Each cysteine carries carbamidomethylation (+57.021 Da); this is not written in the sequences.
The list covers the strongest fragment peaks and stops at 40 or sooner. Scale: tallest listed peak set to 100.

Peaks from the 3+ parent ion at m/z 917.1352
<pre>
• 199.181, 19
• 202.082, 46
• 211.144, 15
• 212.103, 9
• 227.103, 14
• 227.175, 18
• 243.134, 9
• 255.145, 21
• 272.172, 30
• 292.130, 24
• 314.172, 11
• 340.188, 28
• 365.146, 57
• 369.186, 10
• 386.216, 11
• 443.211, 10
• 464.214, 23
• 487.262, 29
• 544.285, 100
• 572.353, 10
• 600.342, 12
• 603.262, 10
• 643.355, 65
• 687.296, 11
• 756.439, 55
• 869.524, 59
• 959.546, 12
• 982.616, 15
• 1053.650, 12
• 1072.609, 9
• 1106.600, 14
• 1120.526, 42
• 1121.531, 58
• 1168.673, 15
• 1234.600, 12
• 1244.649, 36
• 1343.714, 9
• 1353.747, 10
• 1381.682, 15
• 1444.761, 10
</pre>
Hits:
  SNYVFNDGIASVENADAILLVGTNPR: 99%
Error: +4.3 ppm
Share of listed intensity explained: 62%
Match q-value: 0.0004
Protein's organism: Caenorhabditis elegans
Neutral mass: 2748.384 Da
Order taken from the database: S1-N2, F5-E13, N14-A15, P25-R26
Assigned peaks:
199.18 → int. IL-CO
202.08 → b2
212.10 → int. NP
227.18 → int. IL
255.15 → y2-NH3
272.17 → y2
365.15 → b3
369.19 → y3-NH3
386.22 → y3
464.21 → b4
487.26 → y4
544.29 → y5
643.36 → y6
756.44 → y7
869.52 → y8
982.62 → y9
1053.65 → y10
1168.67 → y11
1353.75 → y13

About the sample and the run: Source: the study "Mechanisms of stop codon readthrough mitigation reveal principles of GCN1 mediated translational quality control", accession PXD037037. Organisms in this study: Caenorhabditis elegans and Homo sapiens. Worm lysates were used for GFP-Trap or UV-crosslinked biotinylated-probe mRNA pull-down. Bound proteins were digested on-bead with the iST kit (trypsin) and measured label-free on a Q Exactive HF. Digest: trypsin. Instrument and fragmentation method: Q Exactive HF, HCD.